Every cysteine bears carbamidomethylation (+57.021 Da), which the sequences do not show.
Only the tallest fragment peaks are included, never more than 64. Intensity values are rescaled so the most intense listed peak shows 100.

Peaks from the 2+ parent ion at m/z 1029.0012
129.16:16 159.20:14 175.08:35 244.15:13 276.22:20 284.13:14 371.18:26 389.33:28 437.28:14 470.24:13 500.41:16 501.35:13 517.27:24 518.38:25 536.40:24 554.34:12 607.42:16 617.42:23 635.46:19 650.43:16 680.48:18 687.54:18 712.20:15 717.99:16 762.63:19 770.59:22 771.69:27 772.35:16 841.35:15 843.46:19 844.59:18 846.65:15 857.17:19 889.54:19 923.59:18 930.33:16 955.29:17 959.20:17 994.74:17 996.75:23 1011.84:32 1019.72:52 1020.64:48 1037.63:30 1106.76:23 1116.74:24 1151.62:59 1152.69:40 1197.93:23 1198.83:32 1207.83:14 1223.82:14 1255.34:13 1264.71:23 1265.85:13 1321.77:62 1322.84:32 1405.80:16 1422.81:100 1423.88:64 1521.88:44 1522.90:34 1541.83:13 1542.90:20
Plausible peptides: {"FSN(+0.98)SVVTGLNNNEYQITR": 0.95}
Elemental formula: C88H137N25O32
Theoretical neutral mass: 2055.9861 Da
Precursor error: +0.8 ppm
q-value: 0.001
Protein: Cycloartenol-C-24-methyltransferase (SMT1, Q9LM02)
Location: 115-132
Organism: Arabidopsis thaliana
Residues the ladder does not order: F1-S4, N12-E13
Labelled peaks: 175.08 = y1 | 276.22 = y2 | 389.33 = y3 | 517.27 = y4 | 680.48 = y5 | 923.59 = y7 | 1037.63 = y8 | 1151.62 = y9 | 1264.71 = y10 | 1321.77 = y11 | 1422.81 = y12 | 712.20 = y12^2+ | 1521.88 = y13 | 437.28 = b4 | 536.40 = b5 | 635.46 = b6 | 500.41 = y4-17 | 1405.80 = y12-17 | 518.38 = b5-18 | 617.42 = b6-18 | 889.54 = b9-17 | 607.42 = a6 | 1152.69 = y9 isotope | 1265.85 = y10 isotope | 1322.84 = y11 isotope | 1423.88 = y12 isotope | 1522.90 = y13 isotope

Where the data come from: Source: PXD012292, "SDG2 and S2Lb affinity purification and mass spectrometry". This sample is of Arabidopsis thaliana origin. Recorded for this sample: material: seedlings; time: 10 days old. Digestion: trypsin. Tandem mass spectra were obtained on Orbitrap Fusion. Fragments were measured at unit resolution, so match them within 0.5 m/z.